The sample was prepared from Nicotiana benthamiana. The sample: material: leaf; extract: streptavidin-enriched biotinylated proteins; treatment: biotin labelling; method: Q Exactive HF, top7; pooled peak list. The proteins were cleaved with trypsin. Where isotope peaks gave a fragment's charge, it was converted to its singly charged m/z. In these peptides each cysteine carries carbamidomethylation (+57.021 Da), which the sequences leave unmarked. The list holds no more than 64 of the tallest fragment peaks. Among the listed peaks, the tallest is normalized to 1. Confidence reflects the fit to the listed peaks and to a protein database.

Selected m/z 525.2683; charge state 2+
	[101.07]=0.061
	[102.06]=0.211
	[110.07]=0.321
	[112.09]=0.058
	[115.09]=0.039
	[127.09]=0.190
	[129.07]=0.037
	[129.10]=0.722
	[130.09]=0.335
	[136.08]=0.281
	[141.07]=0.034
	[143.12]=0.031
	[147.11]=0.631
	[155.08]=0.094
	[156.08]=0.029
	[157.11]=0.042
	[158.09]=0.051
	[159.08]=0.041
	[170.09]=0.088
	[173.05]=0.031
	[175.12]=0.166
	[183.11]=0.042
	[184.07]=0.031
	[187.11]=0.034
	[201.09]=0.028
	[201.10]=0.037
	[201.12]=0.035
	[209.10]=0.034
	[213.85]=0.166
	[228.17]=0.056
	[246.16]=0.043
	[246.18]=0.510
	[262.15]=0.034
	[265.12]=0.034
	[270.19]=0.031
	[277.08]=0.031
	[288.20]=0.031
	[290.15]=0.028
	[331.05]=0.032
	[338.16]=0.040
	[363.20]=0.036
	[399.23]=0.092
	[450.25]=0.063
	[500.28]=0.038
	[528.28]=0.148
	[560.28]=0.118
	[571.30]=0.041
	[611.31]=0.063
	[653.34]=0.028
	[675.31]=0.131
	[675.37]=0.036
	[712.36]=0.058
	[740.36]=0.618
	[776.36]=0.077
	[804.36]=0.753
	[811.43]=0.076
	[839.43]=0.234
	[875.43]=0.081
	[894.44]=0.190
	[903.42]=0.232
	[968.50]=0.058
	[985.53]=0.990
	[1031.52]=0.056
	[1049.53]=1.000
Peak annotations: y1 +K = 147.11 | y2 +V = 246.18 | b2 +RL = 270.19 | b3 +E = 399.23 | b4 +E = 528.28 | b5 +M(+15.99) = 675.31 | b5²⁺ = 338.16 | b6 +E = 804.36 | b7 +V = 903.42 | y1-H2O = 129.10 | y1-NH3 = 130.09 | y2-H2O = 228.17 | b5-CH4SO = 611.31 | b6-CH4SO = 740.36 | b7-CH4SO = 839.43 | a4 = 500.28 | a6 = 776.36 | a7 = 875.43 | p = 1049.53 | imm E = 102.06 | imm R-NH3 = 112.09
Candidate: RLEEM(+15.99)EVK, probability 0.99
Mods: oxidation on M5 | Chemical formula: C43H76N12O16S | Calculated mass: 1048.5223 Da | Explained intensity: 61% | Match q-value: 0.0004 | Neutral mass: 1048.522 Da | Order not fixed by the main ion series: R1-L2